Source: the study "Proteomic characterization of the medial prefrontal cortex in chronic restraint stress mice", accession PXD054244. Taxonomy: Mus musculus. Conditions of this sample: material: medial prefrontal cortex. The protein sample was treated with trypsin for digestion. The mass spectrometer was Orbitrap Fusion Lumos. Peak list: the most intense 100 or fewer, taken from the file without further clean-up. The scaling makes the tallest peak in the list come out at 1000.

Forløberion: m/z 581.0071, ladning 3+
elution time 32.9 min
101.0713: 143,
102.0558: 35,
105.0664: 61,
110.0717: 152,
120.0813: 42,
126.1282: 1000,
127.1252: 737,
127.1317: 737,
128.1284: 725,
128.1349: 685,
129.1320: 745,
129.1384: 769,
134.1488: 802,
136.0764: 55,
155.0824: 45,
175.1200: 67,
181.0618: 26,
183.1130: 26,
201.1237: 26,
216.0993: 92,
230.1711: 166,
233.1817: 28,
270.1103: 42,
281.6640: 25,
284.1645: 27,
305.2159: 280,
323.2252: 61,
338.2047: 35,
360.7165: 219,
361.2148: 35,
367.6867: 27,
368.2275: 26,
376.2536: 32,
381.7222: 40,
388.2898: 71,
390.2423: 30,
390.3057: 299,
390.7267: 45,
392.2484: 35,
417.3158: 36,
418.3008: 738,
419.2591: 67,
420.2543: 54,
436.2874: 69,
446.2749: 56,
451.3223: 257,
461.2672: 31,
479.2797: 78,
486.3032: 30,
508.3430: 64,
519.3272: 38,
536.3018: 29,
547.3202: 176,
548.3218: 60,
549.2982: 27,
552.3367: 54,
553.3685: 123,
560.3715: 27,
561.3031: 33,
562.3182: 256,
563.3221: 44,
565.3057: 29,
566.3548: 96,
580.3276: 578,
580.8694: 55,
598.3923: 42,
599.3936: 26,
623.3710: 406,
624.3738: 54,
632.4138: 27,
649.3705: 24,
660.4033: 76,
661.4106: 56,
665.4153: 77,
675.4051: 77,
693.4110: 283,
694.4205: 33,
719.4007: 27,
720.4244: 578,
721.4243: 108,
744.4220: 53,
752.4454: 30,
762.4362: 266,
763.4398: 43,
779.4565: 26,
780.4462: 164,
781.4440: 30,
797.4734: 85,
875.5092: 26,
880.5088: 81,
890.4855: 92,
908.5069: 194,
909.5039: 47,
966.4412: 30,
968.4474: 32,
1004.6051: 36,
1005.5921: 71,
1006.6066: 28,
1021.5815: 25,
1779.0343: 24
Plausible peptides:
  [TMTpro]-SSTLSQLPGDK[TMTpro] | 99%
Calculated monoisotopic mass: 1739.9915 Da
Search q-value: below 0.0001
Precursor neutral mass: 1739.999 Da
Stretches of unproven order: T3-L4
Interpreted peaks: 101.0713 [imm. Q], 126.1282 [tag reporter], 127.1252 [tag reporter], 127.1317 [tag reporter], 128.1284 [tag reporter], 128.1349 [tag reporter], 129.1320 [tag reporter], 129.1384 [tag reporter], 134.1488 [tag reporter], 155.0824 [internal-PG], 183.1130 [internal-LS-H2O], 201.1237 [internal-LS], 216.0993 [internal-SQ], 270.1103 [internal-PGD], 305.2159 [whole tag], 360.7165 [y(4)(2+)], 361.2148 [y(4)(2+) iso1], 392.2484 [b(1)], 451.3223 [y(1)], 461.2672 [b(2)-H2O], 479.2797 [b(2)], 552.3367 [a(3)], 562.3182 [b(3)-H2O], 563.3221 [b(3)-H2O iso1], 566.3548 [y(2)], 623.3710 [y(3)], 624.3738 [y(3) iso1], 665.4153 [a(4)], 675.4051 [b(4)-H2O], 693.4110 [b(4)], 694.4205 [b(4) iso1], 720.4244 [y(4)], 721.4243 [y(4) iso1], 762.4362 [b(5)-H2O], 763.4398 [b(5)-H2O iso1], 780.4462 [b(5)], 781.4440 [b(5) iso1], 880.5088 [a(6)], 908.5069 [b(6)], 909.5039 [b(6) iso1], 1021.5815 [b(7)]
Likely co-fragmented peptide: [TMTpro]-NQLLSC[Carbamidomethyl]SADGTIR (3+), giving 175.1200 [y(1)], 446.2749 [y(4)], 547.3202 [b(2)], 561.3031 [y(5)], 660.4033 [b(3)], 966.4412 [y(9)]